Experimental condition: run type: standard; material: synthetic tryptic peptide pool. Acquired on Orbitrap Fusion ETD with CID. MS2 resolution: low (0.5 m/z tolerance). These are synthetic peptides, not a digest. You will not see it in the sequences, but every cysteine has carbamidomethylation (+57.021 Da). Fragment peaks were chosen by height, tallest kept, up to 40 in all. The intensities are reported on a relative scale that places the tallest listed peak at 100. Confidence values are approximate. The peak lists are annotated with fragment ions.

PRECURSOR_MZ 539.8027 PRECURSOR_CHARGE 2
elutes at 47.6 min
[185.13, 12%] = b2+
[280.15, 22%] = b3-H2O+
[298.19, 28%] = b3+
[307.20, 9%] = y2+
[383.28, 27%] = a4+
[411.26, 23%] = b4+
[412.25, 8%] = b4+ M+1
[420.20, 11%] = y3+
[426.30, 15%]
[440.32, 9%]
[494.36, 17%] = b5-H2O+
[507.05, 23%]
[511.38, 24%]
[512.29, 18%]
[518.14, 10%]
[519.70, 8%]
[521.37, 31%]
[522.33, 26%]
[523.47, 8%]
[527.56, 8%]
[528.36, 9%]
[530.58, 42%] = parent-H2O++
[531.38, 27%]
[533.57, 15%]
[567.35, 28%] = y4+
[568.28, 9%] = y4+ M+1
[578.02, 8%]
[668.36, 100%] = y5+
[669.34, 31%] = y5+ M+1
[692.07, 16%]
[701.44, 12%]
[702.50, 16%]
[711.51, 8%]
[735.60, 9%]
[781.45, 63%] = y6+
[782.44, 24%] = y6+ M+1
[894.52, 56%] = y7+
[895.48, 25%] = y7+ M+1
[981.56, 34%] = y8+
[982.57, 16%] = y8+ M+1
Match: PSLITFLCK
Conf.: 0.99
Not ruled out: none close
Modifications: only the fixed ones; Calculated mass: 1077.5893 Da; Intensity explained: 66%; Backbone bonds with an ion: 7 of 8; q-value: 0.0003; Residues the ladder does not order: C8-K9